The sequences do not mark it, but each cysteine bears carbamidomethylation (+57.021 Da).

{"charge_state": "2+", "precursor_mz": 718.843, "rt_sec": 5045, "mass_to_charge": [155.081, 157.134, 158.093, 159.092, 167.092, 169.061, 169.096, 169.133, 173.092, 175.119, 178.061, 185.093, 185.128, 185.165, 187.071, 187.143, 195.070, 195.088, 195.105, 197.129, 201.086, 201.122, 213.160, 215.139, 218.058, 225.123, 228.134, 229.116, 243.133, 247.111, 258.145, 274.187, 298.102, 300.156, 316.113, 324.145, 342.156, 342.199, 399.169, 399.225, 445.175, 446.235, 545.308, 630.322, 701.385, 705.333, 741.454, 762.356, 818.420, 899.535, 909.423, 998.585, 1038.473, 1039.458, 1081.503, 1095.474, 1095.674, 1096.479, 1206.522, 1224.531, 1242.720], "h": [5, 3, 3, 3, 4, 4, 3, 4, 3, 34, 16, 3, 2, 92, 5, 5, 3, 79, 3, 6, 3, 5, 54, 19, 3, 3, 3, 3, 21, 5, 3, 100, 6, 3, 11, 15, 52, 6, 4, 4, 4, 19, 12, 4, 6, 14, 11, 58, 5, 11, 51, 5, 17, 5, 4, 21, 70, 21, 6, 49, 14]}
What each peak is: 158.093 (y1-NH3) | 169.061 (EG-H2O internal) | 175.119 (y1) | 185.165 (a2) | 187.071 (EG internal) | 213.160 (b2) | 215.139 (LE-CO internal) | 218.058 (GC internal) | 225.123 (LE-H2O internal) | 243.133 (LE internal) | 274.187 (y2) | 298.102 (EGE-H2O internal) | 300.156 (LEG internal) | 316.113 (EGE internal) | 342.199 (b3) | 399.225 (b4) | 446.235 (y4) | 545.308 (y5) | 705.333 (y6) | 762.356 (y7) | 909.423 (y8) | 1038.473 (y9) | 1206.522 (y11-H2O) | 1224.531 (y11)
Likeliest peptide: VLEGEFGCVGDVR - secure, 99%
Elemental formula: C61H97N17O21S | Bonds covered: 10 of 12 | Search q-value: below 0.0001 | From protein: M23/M37 peptidase/aminotransferase, class III (SPO0791, Q5LVB1) | Neutral mass: 1435.671 Da | Order not fixed by the main ion series: V1-L2, G10-D11

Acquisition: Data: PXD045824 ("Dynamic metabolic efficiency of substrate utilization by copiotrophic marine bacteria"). Species listed for the study: Alteromonas macleodii and Ruegeria pomeroyi DSS-3. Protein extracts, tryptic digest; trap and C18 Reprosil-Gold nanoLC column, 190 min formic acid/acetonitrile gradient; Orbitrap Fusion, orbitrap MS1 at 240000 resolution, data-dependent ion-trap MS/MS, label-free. Sample conditions: strain: DSS-3; material: cells; medium: acetate. Digestion: trypsin. The mass spectrometer used for acquisition was Orbitrap Fusion.